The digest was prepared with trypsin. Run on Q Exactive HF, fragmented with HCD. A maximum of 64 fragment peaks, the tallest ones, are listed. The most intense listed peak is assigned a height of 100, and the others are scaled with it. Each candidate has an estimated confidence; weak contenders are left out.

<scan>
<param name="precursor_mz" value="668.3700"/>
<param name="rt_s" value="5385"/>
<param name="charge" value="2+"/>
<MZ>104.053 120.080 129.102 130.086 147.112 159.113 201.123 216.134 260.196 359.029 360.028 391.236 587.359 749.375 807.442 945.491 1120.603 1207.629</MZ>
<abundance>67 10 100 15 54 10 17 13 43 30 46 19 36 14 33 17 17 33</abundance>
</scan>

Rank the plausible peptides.
KSAEIGYPVMLK
ID confidence: very strong, 99%

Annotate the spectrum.
imm M = 104.053, y1-18 = 129.102, y1-17 = 130.086, y1 = 147.112, b2 = 216.134, y2 = 260.196, y3 = 391.236, y5 = 587.359, b7 = 749.375, y7 = 807.442, b9 = 945.491, y10 = 1120.603, y11 = 1207.629

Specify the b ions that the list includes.
b2, b7 and b9.